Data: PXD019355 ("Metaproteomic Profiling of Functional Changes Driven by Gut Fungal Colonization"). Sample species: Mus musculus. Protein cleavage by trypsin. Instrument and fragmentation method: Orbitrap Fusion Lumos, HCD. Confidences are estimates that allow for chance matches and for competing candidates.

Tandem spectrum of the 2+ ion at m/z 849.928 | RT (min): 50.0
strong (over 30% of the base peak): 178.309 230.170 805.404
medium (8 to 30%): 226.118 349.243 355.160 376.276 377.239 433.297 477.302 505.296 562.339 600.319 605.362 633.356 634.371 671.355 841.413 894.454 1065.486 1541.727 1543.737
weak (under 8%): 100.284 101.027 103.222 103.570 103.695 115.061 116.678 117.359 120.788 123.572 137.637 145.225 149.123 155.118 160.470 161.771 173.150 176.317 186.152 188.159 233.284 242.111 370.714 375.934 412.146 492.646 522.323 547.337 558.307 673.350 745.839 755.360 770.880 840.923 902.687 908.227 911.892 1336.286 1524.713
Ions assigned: y1 376.276, y2 433.297, y3 547.337, y4 634.371, y6 894.454, b1 377.239, b2 505.296, b3 633.356, b5 805.404, b7 1065.486, b4-NH3 673.350, a1 349.243, a2 477.302, a3 605.362, p-H2O^2+ 840.923, p-NH3^2+ 841.413, whole tag 230.170
Assignment: (+229.16)-FQQGDMESNGK(+229.16)
Confidence: 99%
Chemical formula: C66[13C]8H117N17[15N]2O24S
Theoretical neutral mass: 1697.8449 Da
Share of listed intensity explained: 54%
Cleavages seen: 8 of 10
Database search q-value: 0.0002
Protein match: Glucose-6-phosphate isomerase (Gpi, P06745)
Observed mass: 1697.841 Da